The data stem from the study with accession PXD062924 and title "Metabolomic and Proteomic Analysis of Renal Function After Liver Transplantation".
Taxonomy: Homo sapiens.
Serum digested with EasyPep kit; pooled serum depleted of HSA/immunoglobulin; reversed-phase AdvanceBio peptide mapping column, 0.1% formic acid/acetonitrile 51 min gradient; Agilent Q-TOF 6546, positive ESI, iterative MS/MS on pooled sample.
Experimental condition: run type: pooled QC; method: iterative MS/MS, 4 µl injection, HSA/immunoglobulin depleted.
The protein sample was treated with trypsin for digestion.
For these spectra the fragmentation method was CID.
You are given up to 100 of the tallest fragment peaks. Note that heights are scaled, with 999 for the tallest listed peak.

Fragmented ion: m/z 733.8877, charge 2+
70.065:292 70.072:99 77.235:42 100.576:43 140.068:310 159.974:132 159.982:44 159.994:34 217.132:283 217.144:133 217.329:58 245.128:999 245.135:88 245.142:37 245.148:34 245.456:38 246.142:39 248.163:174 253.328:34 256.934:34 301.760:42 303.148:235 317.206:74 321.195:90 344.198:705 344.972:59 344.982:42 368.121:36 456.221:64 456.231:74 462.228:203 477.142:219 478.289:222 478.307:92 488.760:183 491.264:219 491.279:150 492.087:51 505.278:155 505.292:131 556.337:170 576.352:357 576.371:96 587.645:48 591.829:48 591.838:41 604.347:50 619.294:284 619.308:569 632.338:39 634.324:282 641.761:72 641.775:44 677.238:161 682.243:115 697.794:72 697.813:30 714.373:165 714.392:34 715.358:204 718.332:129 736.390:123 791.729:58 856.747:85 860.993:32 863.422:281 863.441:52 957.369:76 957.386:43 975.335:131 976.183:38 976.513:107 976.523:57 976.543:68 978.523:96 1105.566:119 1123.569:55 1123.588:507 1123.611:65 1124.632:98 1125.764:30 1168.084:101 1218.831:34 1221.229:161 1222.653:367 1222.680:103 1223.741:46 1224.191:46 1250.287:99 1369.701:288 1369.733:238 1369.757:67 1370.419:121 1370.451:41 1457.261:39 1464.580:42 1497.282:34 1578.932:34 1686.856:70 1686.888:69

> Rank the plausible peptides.
PFVFLMIEQNTK (99%)

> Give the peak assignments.
m/z 245.13: b_2
m/z 344.20: b_3
m/z 619.31: y_5
m/z 1123.59: y_9
m/z 1222.65: y_10
m/z 576.35: a_5
m/z 70.07: imm(P)
m/z 217.13: a_2
m/z 863.42: y_7
m/z 1369.73: y_11
m/z 491.26: b_4
m/z 715.36: y_6-NH3
m/z 488.76: y_8²⁺
m/z 248.16: y_2
m/z 714.37: y_6-H2O
m/z 1105.57: b_9
m/z 976.51: y_8
m/z 604.35: b_5

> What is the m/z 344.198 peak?
mz=344.198; ion=b_3; description=the first 3 residues (PFV), charge 1+

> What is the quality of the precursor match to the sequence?
The calculated m/z equals 733.8892; accordingly, the error equals -2.1 ppm.

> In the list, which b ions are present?
b2, b3, b4, b5 and b9.